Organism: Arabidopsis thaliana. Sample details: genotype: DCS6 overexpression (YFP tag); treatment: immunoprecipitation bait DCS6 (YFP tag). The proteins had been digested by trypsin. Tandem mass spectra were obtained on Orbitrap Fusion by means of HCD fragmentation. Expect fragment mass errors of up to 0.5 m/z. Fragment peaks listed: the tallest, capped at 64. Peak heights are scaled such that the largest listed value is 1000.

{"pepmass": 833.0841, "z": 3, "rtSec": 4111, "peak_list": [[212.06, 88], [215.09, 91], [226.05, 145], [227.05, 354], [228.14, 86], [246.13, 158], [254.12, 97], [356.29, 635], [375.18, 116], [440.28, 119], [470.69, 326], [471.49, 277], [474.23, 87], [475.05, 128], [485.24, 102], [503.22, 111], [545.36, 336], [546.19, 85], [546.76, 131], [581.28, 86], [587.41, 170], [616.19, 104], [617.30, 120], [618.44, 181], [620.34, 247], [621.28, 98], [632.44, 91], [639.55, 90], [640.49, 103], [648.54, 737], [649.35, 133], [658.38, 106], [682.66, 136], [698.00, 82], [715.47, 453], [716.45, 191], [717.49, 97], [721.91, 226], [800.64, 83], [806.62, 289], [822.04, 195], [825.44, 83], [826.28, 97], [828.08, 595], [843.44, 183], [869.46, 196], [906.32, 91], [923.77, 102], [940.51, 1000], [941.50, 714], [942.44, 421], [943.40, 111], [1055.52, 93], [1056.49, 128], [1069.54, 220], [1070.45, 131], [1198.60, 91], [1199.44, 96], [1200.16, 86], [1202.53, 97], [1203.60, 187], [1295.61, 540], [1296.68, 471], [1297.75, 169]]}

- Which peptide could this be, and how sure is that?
  LEGSTQPGVWFPEEPQGIAVEAR
Match confidence: almost certain

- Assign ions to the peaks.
  - 246.13: y2
- 375.18: y3
- 474.23: y4
- 545.36: y5
- 658.38: y6
- 715.47: y7
- 843.44: y8
- 940.51: y9
- 470.69: y9++
- 1069.54: y10
- 1198.60: y11
- 1295.61: y12
- 648.54: y12++
- 721.91: y13++
- 1056.49: y19++
- 616.19: b6
- 869.46: b9
- 1055.52: b10
- 1202.53: b11
- 828.08: b15++
- 825.44: y8-H2O
- 215.09: a2
- 546.19: y5 13C
- 716.45: y7 13C
- 1070.45: y10 13C
- 1296.68: y12 13C

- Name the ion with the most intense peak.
  m/z 940.51: y9, the last 9 residues (PQGIAVEAR), charge 1+.